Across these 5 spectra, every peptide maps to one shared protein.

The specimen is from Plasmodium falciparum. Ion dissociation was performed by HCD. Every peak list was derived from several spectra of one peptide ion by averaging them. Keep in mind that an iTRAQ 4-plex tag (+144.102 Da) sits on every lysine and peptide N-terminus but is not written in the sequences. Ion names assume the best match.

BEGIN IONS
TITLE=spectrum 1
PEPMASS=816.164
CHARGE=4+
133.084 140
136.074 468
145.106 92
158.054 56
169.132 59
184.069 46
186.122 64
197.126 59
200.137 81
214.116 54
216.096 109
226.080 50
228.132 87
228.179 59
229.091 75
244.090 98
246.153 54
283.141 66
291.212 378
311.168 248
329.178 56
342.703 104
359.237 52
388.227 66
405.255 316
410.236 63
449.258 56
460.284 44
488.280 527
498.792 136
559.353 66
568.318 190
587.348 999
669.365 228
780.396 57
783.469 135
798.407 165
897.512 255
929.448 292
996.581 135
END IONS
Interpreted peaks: 291.212 (y1) | 405.255 (y2) | 568.318 (y3) | 669.365 (y4) | 798.407 (y5) | 929.448 (y6) | 246.153 (b1) | 359.237 (b2) | 488.280 (b3) | 587.348 (b4) | 783.469 (b6) | 897.512 (b7) | 996.581 (b8) | 388.227 (y2-NH3) | 780.396 (y5-H2O) | 460.284 (a3) | 559.353 (a4) | 169.132 (internal VP-CO) | 186.122 (internal VN-CO) | 197.126 (internal VP) | 200.137 (internal NI-CO) | 214.116 (internal VN) | 216.096 (internal TN) | 226.080 (internal NE-H2O) | 228.132 (internal NI) | 229.091 (internal NN) | 244.090 (internal NE) | 311.168 (internal PVN) | 329.178 (internal TNI) | 410.236 (internal VPVN) | 136.074 (immonium Y) | 145.106 (intact tag)
Matches:
- TLEVPVNVYFTNINENNNIMETYNK | 99%

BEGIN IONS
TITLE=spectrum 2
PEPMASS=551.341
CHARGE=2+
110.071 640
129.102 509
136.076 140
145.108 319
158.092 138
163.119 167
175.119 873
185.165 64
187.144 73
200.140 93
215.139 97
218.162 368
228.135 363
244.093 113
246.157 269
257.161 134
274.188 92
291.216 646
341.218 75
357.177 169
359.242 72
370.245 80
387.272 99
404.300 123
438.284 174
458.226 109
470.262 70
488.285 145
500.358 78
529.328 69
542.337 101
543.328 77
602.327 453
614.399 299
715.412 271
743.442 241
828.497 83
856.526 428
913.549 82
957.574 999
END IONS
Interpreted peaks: 175.119 (y1) | 274.188 (y2) | 387.272 (y3) | 500.358 (y4) | 614.399 (y5) | 743.442 (y6) | 856.526 (y7) | 246.157 (b1) | 359.242 (b2) | 488.285 (b3) | 602.327 (b4) | 715.412 (b5) | 828.497 (b6) | 158.092 (y1-NH3) | 257.161 (y2-NH3) | 370.245 (y3-NH3) | 218.162 (a1) | 542.337 (prec-H2O++) | 200.140 (internal NI-CO) | 228.135 (internal NI) | 244.093 (internal EN) | 341.218 (internal NIL) | 357.177 (internal LEN) | 470.262 (internal LENI) | 145.108 (intact tag)
Matches:
- TLENILVR | 99%

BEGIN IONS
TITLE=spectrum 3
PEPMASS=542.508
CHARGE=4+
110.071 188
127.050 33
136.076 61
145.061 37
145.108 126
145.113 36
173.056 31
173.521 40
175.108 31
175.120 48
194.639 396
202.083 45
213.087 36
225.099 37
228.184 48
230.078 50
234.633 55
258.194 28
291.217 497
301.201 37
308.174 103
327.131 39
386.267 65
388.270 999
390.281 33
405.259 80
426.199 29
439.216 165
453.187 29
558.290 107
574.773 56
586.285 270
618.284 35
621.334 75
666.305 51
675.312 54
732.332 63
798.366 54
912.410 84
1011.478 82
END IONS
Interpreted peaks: 291.217 (y1) | 388.270 (y2) | 194.639 (y2++) | 308.174 (b1) | 439.216 (b2) | 586.285 (b3) | 798.366 (b5) | 912.410 (b6) | 1011.478 (b7) | 574.773 (b8++) | 618.284 (b9++) | 675.312 (b10++) | 732.332 (b11++) | 666.305 (b10-H2O++) | 558.290 (a3) | 127.050 (internal SG-H2O) | 145.061 (internal SG) | 173.056 (internal GD) | 202.083 (internal SN) | 213.087 (internal PD) | 225.099 (internal HS) | 230.078 (internal DN) | 327.131 (internal PDN) | 426.199 (internal PDNV) | 453.187 (internal HSNN) | 110.071 (immonium H) | 136.076 (immonium Y) | 145.108 (intact tag)
Matches:
- YMFPDNVHSNNSGGDPK | 99%

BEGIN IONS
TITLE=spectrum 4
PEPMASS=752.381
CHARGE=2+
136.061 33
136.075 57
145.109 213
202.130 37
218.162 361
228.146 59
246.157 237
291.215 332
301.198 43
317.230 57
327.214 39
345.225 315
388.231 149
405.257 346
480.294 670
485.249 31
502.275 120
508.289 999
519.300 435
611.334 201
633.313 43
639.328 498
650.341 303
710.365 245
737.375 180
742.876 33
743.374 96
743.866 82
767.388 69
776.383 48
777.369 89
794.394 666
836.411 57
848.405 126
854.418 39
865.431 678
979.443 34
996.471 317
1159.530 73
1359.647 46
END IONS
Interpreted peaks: 291.215 (y1) | 405.257 (y2) | 519.300 (y3) | 650.341 (y4) | 737.375 (y5) | 794.394 (y6) | 865.431 (y7) | 996.471 (y8) | 1159.530 (y9) | 246.157 (b1) | 345.225 (b2) | 508.289 (b3) | 639.328 (b4) | 710.365 (b5) | 767.388 (b6) | 854.418 (b7) | 388.231 (y2-NH3) | 502.275 (y3-NH3) | 633.313 (y4-NH3) | 776.383 (y6-H2O) | 777.369 (y6-NH3) | 848.405 (y7-NH3) | 979.443 (y8-NH3) | 327.214 (b2-H2O) | 836.411 (b7-H2O) | 218.162 (a1) | 317.230 (a2) | 480.294 (a3) | 611.334 (a4) | 743.374 (prec-H2O++) | 743.866 (prec-NH3++) | 136.075 (immonium Y) | 145.109 (intact tag)
Matches:
- TVYMAGSMNNK | 99%

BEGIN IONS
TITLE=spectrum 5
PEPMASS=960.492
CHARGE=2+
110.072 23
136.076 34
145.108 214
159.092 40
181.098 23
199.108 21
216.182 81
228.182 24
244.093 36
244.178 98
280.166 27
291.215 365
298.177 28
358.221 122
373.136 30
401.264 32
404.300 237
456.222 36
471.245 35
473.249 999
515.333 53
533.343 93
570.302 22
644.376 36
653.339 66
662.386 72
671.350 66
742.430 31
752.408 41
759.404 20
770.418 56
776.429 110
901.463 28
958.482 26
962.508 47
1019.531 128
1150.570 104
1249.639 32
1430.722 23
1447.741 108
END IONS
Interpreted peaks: 291.215 (y1) | 404.300 (y2) | 533.343 (y3) | 662.386 (y4) | 776.429 (y5) | 962.508 (y6) | 1019.531 (y7) | 1150.570 (y8) | 1249.639 (y9) | 1447.741 (y11) | 244.178 (b1) | 358.221 (b2) | 473.249 (b3) | 570.302 (b4) | 671.350 (b5) | 770.418 (b6) | 901.463 (b7) | 958.482 (b8) | 515.333 (y3-H2O) | 644.376 (y4-H2O) | 759.404 (y5-NH3) | 1430.722 (y11-NH3) | 456.222 (b3-NH3) | 653.339 (b5-H2O) | 752.408 (b6-H2O) | 216.182 (a1) | 742.430 (a6) | 181.098 (internal PT-H2O) | 199.108 (internal PT) | 244.093 (internal NE) | 280.166 (internal PTV-H2O) | 298.177 (internal PTV) | 373.136 (internal NEE) | 159.092 (immonium W) | 145.108 (intact tag)
Matches:
- VNDPTVMGWNEEIK | 99%

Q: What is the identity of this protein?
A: Falcilysin (FLN, Q76NL8).

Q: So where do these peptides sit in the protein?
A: TVYMAGSMNNK (169-179), YMFPDNVHSNNSGGDPK (262-278), TLEVPVNVYFTNINENNNIMETYNK (652-676), TLENILVR (911-918), VNDPTVMGWNEEIK (972-985).

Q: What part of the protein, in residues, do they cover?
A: 75 of 1193 residues covered (6%).